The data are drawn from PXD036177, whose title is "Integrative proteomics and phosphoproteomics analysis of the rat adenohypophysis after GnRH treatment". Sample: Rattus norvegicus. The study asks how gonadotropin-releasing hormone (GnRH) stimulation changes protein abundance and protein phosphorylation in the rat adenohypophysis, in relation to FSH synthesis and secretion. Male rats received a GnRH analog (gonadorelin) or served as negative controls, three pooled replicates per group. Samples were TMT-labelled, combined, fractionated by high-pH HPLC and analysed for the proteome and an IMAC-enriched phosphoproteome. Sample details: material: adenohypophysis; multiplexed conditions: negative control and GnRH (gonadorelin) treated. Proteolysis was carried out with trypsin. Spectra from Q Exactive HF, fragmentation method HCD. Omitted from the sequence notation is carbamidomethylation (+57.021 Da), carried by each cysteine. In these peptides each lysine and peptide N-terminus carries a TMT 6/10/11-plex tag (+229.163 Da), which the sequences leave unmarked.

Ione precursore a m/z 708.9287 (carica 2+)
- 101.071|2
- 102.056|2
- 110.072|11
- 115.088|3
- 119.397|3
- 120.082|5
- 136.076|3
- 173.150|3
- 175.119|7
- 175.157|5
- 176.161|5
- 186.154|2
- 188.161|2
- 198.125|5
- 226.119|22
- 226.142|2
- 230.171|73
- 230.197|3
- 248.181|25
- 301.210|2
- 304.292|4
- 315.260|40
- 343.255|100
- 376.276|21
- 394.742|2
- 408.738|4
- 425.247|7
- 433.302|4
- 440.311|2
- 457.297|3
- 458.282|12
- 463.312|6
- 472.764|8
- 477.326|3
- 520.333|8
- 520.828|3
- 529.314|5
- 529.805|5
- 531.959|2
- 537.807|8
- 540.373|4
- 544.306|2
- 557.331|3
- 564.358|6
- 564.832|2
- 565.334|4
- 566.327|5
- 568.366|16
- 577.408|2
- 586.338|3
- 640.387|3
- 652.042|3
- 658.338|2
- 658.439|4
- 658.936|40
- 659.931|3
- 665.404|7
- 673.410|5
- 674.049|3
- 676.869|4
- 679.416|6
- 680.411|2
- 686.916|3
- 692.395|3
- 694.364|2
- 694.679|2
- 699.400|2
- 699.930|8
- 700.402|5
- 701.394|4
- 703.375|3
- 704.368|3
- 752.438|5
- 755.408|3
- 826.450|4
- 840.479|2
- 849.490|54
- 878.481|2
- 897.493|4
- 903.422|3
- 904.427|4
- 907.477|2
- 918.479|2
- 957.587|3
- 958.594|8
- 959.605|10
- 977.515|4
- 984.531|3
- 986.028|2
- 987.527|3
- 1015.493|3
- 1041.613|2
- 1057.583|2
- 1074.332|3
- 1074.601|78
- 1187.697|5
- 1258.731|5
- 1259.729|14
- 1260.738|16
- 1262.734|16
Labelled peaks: 343.255 b1, 1074.601 y8, 230.171 tag ion, 849.490 y6, 315.260 a1, 226.119 int(PQ), 376.276 y1, 568.366 b3, 699.930 p-H2O++, 537.807 y8++, 425.247 y6++, 665.404 y4, 463.312 y2, 564.358 y3, 198.125 int(PQ-CO), 540.373 a3, 1057.583 y8-NH3, 101.071 imm(Q), 440.311 b2
Leading candidate: LPQPSTTSK
Confidence: 99%
PTMs: only the fixed ones; Elemental formula: C57[13C]8H111N13[15N]2O19; Share of listed intensity explained: 54%; Protein: Zinc finger C2HC domain-containing protein 1A (Zc2hc1a, A0A8I6AU51); Species: Rattus norvegicus; Precursor neutral mass: 1415.843 Da; Order not shown by the fragments: P4-S5